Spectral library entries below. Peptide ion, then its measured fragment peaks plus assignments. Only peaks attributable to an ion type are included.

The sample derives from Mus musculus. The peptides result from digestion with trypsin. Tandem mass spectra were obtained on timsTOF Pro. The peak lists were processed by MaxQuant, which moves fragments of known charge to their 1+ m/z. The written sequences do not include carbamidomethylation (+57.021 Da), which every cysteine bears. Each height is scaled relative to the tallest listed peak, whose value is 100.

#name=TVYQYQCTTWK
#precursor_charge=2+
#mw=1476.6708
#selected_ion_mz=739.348
Mass	norm. int.	ion
695.3218	23	y5+
823.3741	37	y6+
986.4379	42	y7+
1114.4980	28	y8+
1277.5656	100	y9+
1376.6241	8	y10+
Probability: 99%

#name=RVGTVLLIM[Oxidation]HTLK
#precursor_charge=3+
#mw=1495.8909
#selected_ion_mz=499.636
Mass	norm. int.	ion
379.7154	1	y6++
436.2584	2	y7++
513.3103	13	b5+
568.8416	1	b10++
581.3410	2	y5-CH4SO+
626.3965	15	b6+
627.3218	1	y5-H2O+
645.3357	7	y5+
694.4242	3	y6-CH4SO+
739.4787	10	b7+
758.4222	13	y6+
871.5045	6	y7+
984.5833	2	y8+
1237.7083	2	b11+
1350.7905	2	b12+
1496.8939	100	precursor+
Probability: 98%